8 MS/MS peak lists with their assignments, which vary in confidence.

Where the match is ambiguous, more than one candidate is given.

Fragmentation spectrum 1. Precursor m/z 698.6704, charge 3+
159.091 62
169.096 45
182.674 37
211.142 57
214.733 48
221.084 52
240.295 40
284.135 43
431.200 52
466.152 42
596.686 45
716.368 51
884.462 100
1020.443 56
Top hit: TGTVSFSGYYFPAVSVFHQ
Certainty: uncertain, 60%
Assignments: y2 = 284.135; y3 = 431.200; y6 = 716.368; y8 = 884.462

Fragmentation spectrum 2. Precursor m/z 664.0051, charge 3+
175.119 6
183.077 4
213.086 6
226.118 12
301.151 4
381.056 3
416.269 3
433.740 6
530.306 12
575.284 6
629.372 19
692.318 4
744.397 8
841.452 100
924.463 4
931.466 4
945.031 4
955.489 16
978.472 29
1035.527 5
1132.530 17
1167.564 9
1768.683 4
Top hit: KGDYLDTNKNPDVNLGAR
Certainty: secure, 99%
Assignments: y1 = 175.119; internal PD = 213.086; b3 = 301.151; y4 = 416.269; y5 = 530.306; b10^2 = 575.284; y6 = 629.372; b6 = 692.318; y7 = 744.397; y8 = 841.452; y17^2 = 931.466; y9 = 955.489; b9 = 1035.527; b10-17 = 1132.530

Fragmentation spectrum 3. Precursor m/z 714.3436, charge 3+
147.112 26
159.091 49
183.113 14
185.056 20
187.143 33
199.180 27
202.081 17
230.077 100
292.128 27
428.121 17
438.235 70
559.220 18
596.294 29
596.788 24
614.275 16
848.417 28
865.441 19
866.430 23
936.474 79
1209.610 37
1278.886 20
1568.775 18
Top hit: DNLTDLQYNQAQEAVYQK
Certainty: probable, 90%
Assignments: y1 = 147.112; a2 = 202.081; b2 = 230.077; internal QY = 292.128; y3 = 438.235; y7-17 = 848.417; y7 = 865.441; y8 = 936.474

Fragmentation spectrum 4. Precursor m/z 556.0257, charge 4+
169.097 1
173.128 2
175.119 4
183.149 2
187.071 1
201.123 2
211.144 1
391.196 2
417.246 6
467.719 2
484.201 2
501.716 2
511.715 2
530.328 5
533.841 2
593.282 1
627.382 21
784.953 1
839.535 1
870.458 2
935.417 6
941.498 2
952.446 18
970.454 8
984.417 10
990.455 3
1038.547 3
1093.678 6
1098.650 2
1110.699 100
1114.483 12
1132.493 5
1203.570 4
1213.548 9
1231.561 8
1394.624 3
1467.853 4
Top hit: GGDLHHHFSGSVYAEPLLER
Certainty: probable, 90%
Assignments: y1 = 175.119; y3 = 417.246; y4 = 530.328; y5 = 627.382; b11-18 = 1114.483; b11 = 1132.493; a12 = 1203.570; b12-18 = 1213.548; b12 = 1231.561; b13 = 1394.624

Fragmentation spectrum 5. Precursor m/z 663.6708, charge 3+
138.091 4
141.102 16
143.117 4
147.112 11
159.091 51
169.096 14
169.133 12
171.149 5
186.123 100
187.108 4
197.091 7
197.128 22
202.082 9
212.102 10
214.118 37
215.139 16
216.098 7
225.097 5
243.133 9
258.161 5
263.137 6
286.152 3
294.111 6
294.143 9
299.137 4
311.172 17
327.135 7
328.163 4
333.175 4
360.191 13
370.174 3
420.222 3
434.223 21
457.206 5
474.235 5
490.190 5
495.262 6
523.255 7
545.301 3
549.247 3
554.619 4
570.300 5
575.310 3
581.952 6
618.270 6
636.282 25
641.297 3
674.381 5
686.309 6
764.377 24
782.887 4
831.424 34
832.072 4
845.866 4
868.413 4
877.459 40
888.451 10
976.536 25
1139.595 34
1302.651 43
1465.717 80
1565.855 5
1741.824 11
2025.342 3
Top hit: NVNPVYYYVIKSDTGEK
Certainty: secure, 99%
Assignments: y1 = 147.112; internal PV-28 = 169.133; a2 = 186.123; b2-17 = 197.091; internal PV = 197.128; internal NP = 212.102; b2 = 214.118; internal VY = 263.137; internal YY-28 = 299.137; internal VNP = 311.172; internal YY = 327.135; b3 = 328.163; y3 = 333.175; internal PVY = 360.191; y4 = 434.223; internal NPVY = 474.235; internal PVYY = 523.255; y5 = 549.247; y14^3 = 554.619; y10^2 = 570.300; y6-18 = 618.270; y6 = 636.282; y7 = 764.377; y13^2 = 782.887; y14^2 = 831.424; y8 = 877.459; y15^2 = 888.451; y9 = 976.536; y10 = 1139.595; y11 = 1302.651; y12 = 1465.717

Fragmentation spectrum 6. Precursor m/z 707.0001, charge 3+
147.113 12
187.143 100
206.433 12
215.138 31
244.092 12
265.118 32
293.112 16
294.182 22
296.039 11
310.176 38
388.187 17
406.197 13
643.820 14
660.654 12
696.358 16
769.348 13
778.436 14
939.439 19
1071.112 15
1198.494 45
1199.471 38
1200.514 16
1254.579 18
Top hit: EYLIQEQFENESADIYK
Certainty: probable, 90%
Assignments: y1 = 147.113; a2 = 265.118; b2 = 293.112; y2 = 310.176; b3-18 = 388.187; b3 = 406.197; y6 = 696.358; y8 = 939.439

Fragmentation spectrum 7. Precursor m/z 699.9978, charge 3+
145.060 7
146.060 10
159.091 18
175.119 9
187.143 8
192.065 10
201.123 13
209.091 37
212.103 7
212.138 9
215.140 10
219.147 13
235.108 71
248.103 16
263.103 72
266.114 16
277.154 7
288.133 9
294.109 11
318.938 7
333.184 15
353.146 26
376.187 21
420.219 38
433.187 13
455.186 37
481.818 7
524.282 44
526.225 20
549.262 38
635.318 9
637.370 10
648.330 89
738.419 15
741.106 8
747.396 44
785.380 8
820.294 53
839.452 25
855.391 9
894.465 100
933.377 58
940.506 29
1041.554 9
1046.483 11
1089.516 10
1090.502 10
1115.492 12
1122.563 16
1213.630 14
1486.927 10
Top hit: DFLYAGM(ox)ENTTTTLFTTR
Certainty: secure, 99%
Assignments: y1 = 175.119; a2 = 235.108; b2 = 263.103; b3 = 376.187; y4 = 524.282; y5 = 637.370; y6 = 738.419; y7 = 839.452; y8 = 940.506; y9 = 1041.554

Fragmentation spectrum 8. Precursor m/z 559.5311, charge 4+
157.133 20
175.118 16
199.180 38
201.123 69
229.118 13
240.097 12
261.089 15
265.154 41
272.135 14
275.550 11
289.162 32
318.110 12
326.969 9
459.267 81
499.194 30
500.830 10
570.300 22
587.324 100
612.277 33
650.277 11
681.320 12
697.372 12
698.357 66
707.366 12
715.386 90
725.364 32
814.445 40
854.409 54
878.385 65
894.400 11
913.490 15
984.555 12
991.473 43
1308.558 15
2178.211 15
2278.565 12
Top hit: DLNKYDELMEGLVQQGINR
Certainty: secure, 99%
Assignments: y1 = 175.118; a2 = 201.123; b2 = 229.118; internal ME = 261.089; y2-17 = 272.135; y2 = 289.162; internal MEG = 318.110; y4 = 459.267; y5-17 = 570.300; y5 = 587.324; y6-17 = 698.357; y18^3 = 707.366; y6 = 715.386; y7 = 814.445; b7 = 878.385; y9 = 984.555; b8 = 991.473; b11 = 1308.558

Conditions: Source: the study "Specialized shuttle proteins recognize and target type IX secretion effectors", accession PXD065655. Biological source: Flavobacterium johnsoniae. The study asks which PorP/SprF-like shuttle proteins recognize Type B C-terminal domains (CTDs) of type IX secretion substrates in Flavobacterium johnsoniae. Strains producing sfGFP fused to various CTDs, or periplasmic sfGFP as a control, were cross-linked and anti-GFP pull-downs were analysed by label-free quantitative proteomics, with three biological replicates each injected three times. Cells cross-linked with DSSO, lysed in DDM, anti-GFP agarose pull-down, short SDS-PAGE stacking, in-gel trypsin digest; nanoLC C18 50 cm, Q Exactive Plus, data-dependent top-10 HCD, label-free quantification. Proteolysis: trypsin. MS instrument: Q Exactive Plus. Note that fragments of known charge are reported as if singly charged.